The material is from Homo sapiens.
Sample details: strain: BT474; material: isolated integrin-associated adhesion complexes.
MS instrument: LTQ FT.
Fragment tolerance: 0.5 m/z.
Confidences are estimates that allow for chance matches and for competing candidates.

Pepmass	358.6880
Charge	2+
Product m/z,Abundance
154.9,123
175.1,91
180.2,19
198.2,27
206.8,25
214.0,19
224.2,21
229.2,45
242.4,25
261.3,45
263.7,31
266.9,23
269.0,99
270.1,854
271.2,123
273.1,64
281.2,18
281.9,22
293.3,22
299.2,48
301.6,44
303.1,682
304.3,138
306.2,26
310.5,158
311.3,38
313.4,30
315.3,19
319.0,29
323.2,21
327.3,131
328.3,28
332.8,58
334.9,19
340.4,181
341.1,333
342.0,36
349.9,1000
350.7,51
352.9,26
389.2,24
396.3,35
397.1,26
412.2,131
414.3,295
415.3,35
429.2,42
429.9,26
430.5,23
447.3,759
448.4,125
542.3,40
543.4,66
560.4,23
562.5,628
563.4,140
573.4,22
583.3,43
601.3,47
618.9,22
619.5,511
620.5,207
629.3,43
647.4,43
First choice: DGPK[+15.9949]GAR - 0.95
Molecular formula: C28H49N11O11; Calculated monoisotopic mass: 715.3613 Da; Explained intensity: 49%; Bonds covered: 4 of 6; Observed mass: 715.361 Da
Interpreted peaks: 175.1 y1 +R | 303.1 y3 +GA | 447.3 y4 +K[+15.9949] | 601.3 y6 +GP | 270.1 b3 +DGP | 414.3 b4 +K[+15.9949] | 542.3 b6 +GA | 396.3 b4-H2O | 349.9 parent-H2O++ | 415.3 b4 M+1 | 448.4 y4 M+1